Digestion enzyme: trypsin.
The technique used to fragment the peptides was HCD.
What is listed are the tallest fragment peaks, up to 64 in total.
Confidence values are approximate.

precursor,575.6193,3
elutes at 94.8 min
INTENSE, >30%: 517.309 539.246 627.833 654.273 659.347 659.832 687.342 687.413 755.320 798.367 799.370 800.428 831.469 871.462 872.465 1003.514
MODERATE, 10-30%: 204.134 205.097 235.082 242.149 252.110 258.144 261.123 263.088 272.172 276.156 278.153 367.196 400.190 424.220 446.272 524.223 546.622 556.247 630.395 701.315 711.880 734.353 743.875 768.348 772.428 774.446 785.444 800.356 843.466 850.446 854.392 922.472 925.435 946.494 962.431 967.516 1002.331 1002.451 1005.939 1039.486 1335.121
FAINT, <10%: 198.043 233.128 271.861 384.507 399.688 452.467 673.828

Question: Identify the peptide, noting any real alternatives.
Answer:
* RNDTSLLAVTDN(+0.98)GYGK (99%)

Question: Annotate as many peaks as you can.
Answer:
687.342	b6
755.320	y7
800.428	b7
872.465	b8 isotope
871.462	b8
659.347	a6
654.273	y6
539.246	y5
854.392	y8
772.428	a7
424.220	y4
556.247	b5-H2O
204.134	y2
367.196	y3
843.466	a8
925.435	y9